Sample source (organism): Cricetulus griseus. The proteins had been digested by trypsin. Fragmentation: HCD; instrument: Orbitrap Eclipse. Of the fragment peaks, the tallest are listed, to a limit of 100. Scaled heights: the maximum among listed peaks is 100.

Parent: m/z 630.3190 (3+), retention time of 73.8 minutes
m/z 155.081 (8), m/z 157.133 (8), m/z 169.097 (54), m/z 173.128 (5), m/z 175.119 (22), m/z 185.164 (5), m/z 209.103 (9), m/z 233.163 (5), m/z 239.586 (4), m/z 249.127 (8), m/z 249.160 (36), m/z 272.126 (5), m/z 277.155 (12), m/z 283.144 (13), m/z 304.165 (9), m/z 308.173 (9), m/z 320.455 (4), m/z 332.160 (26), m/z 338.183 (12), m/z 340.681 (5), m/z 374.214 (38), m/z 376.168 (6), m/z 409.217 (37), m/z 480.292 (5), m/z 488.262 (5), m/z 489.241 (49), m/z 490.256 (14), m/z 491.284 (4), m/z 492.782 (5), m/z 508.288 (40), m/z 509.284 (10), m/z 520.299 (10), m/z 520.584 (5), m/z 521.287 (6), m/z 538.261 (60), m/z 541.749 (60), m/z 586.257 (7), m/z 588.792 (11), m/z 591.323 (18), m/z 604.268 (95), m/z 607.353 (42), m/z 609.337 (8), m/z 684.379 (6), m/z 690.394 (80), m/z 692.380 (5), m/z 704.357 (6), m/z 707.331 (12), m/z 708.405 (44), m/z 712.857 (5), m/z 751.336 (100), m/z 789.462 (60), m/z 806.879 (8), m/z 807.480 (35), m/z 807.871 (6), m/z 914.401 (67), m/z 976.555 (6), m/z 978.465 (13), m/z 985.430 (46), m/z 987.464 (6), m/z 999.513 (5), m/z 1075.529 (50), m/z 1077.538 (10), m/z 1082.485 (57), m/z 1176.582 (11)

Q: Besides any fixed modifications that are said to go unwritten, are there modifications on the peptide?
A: No modifications to list.

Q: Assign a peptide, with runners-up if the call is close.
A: IYSTTFTPMYHAVTTR (90%)

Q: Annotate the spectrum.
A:
y1 175.12
a2 249.16
b2 277.16
y9(2+) 538.26
y10(2+) 588.79
y6 684.38
b12(2+) 707.33
y12(2+) 712.86
y14(2+) 806.88
y8 978.47
y9 1075.53
y10 1176.58